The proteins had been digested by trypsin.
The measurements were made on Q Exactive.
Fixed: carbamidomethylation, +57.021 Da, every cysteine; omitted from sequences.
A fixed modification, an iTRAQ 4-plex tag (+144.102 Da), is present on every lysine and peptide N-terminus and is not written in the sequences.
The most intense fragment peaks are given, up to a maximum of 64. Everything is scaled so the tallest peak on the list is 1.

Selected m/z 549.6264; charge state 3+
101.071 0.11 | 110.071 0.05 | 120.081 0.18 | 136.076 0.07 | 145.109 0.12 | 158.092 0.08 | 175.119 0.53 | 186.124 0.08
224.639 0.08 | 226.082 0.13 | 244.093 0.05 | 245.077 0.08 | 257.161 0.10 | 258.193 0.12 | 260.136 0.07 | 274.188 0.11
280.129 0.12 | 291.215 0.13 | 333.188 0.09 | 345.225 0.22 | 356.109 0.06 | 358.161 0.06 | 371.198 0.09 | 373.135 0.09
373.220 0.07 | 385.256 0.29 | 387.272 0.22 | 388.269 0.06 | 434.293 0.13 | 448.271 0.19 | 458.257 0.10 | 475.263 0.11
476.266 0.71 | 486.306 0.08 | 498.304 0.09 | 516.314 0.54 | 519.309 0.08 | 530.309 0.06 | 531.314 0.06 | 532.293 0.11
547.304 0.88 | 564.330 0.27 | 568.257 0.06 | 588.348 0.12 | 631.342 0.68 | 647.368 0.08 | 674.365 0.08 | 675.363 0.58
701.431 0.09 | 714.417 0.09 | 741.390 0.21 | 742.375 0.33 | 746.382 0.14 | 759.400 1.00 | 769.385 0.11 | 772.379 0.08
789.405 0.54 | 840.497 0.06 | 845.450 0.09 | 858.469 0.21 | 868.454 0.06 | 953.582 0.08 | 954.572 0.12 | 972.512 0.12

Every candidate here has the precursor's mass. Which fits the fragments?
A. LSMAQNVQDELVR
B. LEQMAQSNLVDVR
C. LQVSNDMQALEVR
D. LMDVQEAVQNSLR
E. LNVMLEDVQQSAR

A, i.e. LSMAQNVQDELVR.

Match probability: 0.99
Explained peaks:
mz,ion
101.071,Imm-Q
145.109,whole tag
158.092,y1-NH3
175.119,y1
244.093,int(QD)
245.077,int(DE)
257.161,y2-NH3
258.193,b1
274.188,y2
345.225,b2
358.161,int(DEL)
371.198,y6-H2O++
373.135,int(QDE)
387.272,y3
448.271,a3
458.257,b3-H2O
476.266,b3
498.304,y4-H2O
516.314,y4
519.309,a4
547.304,b4
631.342,y5
647.368,a5
675.363,b5
741.390,y6-H2O
742.375,y6-NH3
759.400,y6
772.379,b6-NH3
789.405,b6
858.469,y7
972.512,y8